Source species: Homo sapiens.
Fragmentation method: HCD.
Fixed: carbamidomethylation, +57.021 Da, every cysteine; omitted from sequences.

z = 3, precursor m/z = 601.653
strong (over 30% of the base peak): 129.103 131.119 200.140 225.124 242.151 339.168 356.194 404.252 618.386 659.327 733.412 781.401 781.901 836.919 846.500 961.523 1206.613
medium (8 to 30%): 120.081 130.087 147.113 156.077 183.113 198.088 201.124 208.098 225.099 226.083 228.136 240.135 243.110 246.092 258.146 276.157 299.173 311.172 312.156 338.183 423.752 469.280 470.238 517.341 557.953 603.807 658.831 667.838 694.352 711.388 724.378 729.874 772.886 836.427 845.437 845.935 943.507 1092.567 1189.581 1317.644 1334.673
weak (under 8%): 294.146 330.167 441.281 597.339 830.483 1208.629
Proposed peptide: IQNLQNMDLDTIKEK
ID confidence: almost certain
Elemental formula: C76H131N21O27S; Calculated monoisotopic mass: 1801.9244 Da; Matched intensity: 86%; Bonds covered: 14 of 14; From protein: Complexin-4 (CPLX4, Q7Z7G2); Location: 127-141; Residues the ladder does not order: none
Peak identities: 129.10 -> y1-H2O, 130.09 -> y1-NH3, 147.11 -> y1, 200.14 -> internal NL-CO, 225.12 -> b2-NH3, 228.14 -> internal NL, 242.15 -> b2, 243.11 -> internal QN, 246.09 -> internal NM, 258.15 -> y2-H2O, 276.16 -> y2, 312.16 -> internal LDT-H2O, 330.17 -> internal LDT, 338.18 -> b3-H2O, 339.17 -> b3-NH3, 356.19 -> b3, 404.25 -> y3, 423.75 -> y7^2, 441.28 -> a4, 469.28 -> b4, 470.24 -> internal NLQN, 517.34 -> y4, 597.34 -> b5, 603.81 -> y10^2, 618.39 -> y5, 658.83 -> y11-H2O^2, 659.33 -> y11-NH3^2, 667.84 -> y11^2, 694.35 -> b6-NH3, 711.39 -> b6, 724.38 -> y12^2, 733.41 -> y6, 772.89 -> y13-NH3^2, 781.40 -> y13^2, 781.90 -> y13^2 13C, 836.43 -> y14-H2O^2, 836.92 -> y14-NH3^2, 845.44 -> y14^2, 845.94 -> y14^2 13C, 846.50 -> y7, 943.51 -> y8-H2O, 961.52 -> y8, 1092.57 -> y9, 1189.58 -> y10-NH3, 1206.61 -> y10, 1317.64 -> y11-NH3, 1334.67 -> y11